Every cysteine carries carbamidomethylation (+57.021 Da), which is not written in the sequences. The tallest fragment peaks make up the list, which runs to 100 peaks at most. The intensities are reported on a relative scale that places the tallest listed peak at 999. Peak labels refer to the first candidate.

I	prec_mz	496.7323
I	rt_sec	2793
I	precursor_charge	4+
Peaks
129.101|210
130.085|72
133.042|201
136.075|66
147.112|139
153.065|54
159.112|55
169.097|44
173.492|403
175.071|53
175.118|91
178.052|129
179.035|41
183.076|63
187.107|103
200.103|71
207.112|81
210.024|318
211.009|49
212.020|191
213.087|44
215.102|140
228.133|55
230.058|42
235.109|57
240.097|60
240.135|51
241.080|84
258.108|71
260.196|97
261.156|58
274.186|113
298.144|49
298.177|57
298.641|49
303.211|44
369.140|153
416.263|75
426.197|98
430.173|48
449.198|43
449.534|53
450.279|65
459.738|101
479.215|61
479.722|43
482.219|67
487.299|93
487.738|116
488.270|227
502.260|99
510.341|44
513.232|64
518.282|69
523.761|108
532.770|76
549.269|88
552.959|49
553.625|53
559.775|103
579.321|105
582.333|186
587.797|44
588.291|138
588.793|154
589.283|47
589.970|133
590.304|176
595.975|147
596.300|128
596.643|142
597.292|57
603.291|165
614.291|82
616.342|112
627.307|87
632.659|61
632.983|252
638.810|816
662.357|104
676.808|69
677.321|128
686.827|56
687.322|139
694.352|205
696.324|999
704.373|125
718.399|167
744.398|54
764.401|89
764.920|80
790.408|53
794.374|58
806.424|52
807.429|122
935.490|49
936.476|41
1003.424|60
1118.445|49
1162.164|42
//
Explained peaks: 147.112 = y1 | 303.211 = y2 | 450.279 = y3 | 579.321 = y4 | 694.352 = y5 | 807.429 = y6 | 935.490 = y7 | 532.770 = y8(2+) | 676.808 = y10(2+) | 129.101 = y1-H2O | 130.085 = y1-NH3 | 677.321 = y5-NH3 | 790.408 = y6-NH3 | 459.738 = y7-NH3(2+) | 523.761 = y8-H2O(2+) | 587.797 = y9-H2O(2+) | 240.135 = b2-H2O | 426.197 = b4-H2O | 513.232 = b5-H2O | 133.042 = C(cam) immonium
Best match: EKDASTCQEQLDEFRK [high]
Chemical formula: C81H130N24O32S
Theoretical neutral mass: 1982.9004 Da
Mass error: -0.1 ppm
Share of listed intensity explained: 18%
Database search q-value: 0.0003
Taxon: Mus musculus
Neutral mass: 1982.900 Da

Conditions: Sample: Mus musculus. Protein digestion was performed with trypsin. Peptides were fragmented with HCD and the spectra were recorded on Orbitrap Fusion Lumos.